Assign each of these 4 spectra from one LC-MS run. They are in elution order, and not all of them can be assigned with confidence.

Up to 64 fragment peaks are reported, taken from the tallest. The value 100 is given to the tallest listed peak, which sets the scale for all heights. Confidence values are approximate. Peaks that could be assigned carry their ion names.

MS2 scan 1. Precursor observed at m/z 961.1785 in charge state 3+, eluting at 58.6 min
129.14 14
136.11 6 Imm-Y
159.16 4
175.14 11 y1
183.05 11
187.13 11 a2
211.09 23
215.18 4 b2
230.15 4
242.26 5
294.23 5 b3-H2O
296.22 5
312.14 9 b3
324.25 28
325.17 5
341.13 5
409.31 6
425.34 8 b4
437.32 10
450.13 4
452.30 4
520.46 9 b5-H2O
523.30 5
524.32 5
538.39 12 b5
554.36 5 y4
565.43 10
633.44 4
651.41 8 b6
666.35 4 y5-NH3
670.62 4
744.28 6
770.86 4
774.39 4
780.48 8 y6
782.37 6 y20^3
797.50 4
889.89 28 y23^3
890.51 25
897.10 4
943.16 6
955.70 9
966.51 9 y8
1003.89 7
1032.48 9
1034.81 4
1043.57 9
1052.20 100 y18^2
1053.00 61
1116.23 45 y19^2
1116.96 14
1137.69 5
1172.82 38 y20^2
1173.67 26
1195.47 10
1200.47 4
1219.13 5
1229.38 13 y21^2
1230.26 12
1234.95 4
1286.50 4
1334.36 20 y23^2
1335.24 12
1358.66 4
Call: LTPLILKPFGNSISRYN(deam)GEPEHIER
Confidence in the match: more likely than not
Next best: LTPLILKPFGN(deam)SISRYNGEPEHIER, less likely
The doubt is over which residue is modified.

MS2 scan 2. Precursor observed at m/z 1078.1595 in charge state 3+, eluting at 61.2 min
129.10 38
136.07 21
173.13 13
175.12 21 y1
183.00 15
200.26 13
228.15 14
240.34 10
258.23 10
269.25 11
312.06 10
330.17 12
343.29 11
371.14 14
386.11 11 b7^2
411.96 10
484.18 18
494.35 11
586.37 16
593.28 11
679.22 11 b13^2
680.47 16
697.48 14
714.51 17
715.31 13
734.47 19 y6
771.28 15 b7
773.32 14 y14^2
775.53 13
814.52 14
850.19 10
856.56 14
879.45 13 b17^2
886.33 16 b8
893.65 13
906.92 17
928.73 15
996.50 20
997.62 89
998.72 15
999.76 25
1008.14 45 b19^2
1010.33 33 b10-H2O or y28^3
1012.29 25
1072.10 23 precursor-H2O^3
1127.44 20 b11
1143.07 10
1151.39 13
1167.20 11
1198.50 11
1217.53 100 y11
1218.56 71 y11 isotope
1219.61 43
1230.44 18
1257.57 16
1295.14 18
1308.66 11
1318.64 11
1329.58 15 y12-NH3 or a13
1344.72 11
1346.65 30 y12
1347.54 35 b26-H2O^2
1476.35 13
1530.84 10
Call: SDEPARDDAAVETAEEAKEPAEADITELCR selected as M+1
Confidence in the match: highly likely

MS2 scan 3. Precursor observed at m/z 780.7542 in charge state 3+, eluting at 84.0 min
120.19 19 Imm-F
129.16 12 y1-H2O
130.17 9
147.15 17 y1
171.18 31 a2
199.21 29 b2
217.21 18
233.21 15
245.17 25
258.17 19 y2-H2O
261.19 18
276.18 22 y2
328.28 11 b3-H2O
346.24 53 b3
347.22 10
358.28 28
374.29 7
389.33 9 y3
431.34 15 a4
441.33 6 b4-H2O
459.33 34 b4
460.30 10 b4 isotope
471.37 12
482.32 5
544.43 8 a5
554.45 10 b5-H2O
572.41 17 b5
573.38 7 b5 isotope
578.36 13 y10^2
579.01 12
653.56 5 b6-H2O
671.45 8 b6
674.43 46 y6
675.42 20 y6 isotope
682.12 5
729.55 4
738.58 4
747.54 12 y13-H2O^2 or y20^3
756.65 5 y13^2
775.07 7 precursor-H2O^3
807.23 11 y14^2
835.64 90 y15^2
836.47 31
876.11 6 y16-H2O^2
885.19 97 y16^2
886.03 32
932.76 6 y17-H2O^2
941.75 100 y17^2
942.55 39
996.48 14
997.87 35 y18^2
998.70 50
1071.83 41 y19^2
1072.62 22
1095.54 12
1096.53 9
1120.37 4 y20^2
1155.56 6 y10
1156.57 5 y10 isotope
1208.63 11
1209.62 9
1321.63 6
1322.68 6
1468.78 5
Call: TPFLLVGTQIDLRD(-h2o)DPSTIEK
Confidence in the match: about even
Next best: TPFLLVGTQIDLRDD(-h2o)PSTIEK, about even
The doubt is over which residue is modified.

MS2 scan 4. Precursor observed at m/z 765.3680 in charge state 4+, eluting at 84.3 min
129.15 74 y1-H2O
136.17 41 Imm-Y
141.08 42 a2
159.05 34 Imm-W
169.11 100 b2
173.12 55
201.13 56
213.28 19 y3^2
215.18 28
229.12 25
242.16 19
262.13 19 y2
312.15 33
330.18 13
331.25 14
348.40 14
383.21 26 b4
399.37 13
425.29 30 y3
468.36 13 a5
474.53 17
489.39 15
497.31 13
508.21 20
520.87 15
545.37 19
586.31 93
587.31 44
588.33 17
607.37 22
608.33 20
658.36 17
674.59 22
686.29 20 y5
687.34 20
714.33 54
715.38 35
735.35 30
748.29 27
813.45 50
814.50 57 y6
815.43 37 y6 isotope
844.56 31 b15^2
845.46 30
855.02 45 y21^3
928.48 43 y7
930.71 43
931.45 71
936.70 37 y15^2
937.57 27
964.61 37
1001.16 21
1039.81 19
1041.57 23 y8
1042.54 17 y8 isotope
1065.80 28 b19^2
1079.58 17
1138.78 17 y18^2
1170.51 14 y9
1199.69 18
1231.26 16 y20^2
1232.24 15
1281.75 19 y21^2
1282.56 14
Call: APVDITGQFEKWGEEEAELNKNFYDK selected as M+1
Confidence in the match: highly likely
Bonds covered: 14 of 25

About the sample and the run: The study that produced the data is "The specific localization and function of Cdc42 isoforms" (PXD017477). The sample under study is from Homo sapiens. GFP-Trap pull-down from transfected HEK cell lysates, on-bead trypsin/LysC digestion, C18 StageTip desalting; nanoLC C18 50 cm, 100 min gradient, Orbitrap Fusion with HCD and ion-trap MS/MS; Sequest HT/Proteome Discoverer search results (.msf). Cleaved with trypsin. Peptides were fragmented with HCD and the spectra were recorded on Orbitrap Fusion. Low-resolution MS/MS; allow 0.5 m/z on fragment masses.